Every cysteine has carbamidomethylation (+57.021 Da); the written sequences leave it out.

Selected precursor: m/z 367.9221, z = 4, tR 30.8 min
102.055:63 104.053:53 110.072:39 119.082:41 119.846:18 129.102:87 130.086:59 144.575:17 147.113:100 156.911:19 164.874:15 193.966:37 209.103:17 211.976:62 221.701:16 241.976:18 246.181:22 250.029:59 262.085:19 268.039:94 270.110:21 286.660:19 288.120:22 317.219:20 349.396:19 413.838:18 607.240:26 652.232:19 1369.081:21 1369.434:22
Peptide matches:
* TCHAHPTMSEAVK	0.90
Formula: C60H97N19O20S2
Calculated mass: 1467.6599 Da
Matched intensity: 50%
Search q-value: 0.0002
Protein: Dihydrolipoyl dehydrogenase (LtaPh_3235200, A0A640KRD1)
Position in protein: 451-463
Species: Leishmania tarentolae
Peak identities:
147.11 → y1
129.10 → y1-H2O
102.06 → Imm-E
130.09 → y1-NH3
104.05 → Imm-M
110.07 → Imm-H
607.24 → b5
246.18 → y2
288.12 → SEA internal
270.11 → SEA-H2O internal
317.22 → y3
262.09 → b2

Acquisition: Species in the dataset: Leishmania tarentolae and Trypanosoma cruzi cruzi. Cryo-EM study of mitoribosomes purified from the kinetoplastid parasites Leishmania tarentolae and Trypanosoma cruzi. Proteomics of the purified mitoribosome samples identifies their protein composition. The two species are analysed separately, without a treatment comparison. The sample was digested using trypsin. MS used: Q Exactive.